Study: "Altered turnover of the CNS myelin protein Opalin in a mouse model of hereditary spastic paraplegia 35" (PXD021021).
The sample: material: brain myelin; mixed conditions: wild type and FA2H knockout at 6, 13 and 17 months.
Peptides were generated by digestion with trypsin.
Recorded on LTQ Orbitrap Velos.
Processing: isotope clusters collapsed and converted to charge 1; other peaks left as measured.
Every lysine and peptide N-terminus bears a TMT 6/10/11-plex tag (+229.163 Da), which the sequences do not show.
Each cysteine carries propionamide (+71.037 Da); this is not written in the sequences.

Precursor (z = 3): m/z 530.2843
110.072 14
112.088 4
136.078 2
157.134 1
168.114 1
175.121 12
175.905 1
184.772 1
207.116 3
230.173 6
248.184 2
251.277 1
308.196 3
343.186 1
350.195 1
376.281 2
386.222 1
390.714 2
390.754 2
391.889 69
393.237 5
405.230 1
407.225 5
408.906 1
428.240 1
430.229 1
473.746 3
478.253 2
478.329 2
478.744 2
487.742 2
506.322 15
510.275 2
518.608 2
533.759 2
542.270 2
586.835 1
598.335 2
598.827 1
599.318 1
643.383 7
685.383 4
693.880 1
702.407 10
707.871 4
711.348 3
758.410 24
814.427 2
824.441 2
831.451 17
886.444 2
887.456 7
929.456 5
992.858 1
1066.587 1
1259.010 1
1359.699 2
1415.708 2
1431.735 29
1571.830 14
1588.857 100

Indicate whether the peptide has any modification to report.
No modifications to list.

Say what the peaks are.
110.072: imm(H)
112.088: imm(R-NH3)
136.078: imm(Y)
175.121: y1
230.173: whole tag
308.196: y5++
393.237: b1
407.225: y7-H2O++
428.240: y3-NH3
473.746: y8++
478.329: a2
478.744: b6-H2O++
487.742: b6++
506.322: b2
533.759: y9-NH3++
542.270: y9++
643.383: b3
685.383: y6-NH3
702.407: y6
707.871: b10++
758.410: b4
814.427: y7-NH3
831.451: y7
887.456: b5
929.456: y8-NH3
1588.857: prec

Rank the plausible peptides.
  YLHDESGLNRR, probability 99%